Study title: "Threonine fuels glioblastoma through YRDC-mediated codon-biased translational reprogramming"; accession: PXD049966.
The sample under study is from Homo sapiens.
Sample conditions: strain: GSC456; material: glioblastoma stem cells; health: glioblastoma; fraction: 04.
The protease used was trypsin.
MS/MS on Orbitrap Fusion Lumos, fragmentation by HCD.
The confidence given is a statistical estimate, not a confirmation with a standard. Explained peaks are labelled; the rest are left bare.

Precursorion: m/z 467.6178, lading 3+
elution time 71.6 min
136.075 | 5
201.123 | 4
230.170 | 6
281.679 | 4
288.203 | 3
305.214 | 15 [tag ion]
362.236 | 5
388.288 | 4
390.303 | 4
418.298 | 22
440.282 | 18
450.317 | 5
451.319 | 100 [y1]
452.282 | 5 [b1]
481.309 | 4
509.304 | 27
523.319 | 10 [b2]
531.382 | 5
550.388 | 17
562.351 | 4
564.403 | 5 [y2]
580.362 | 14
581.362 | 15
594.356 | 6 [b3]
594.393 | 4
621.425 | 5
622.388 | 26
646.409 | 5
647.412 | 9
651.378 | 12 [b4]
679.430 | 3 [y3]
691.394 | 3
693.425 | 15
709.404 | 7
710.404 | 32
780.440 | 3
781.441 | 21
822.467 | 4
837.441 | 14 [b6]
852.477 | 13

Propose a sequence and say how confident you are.
[TMTpro]-FAAGADIK[TMTpro] (high, 99%)

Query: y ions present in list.
y1, y2 and y3.

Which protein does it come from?
Enoyl-CoA hydratase, mitochondrial (ECHS1, P30084), residues 94 to 101.

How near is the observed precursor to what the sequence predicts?
The error is -0.3 ppm, given a calculated m/z of 467.6180.

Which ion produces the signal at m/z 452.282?
At m/z 452.282 the ion is b1, which denotes the first residue (F), charge 1+.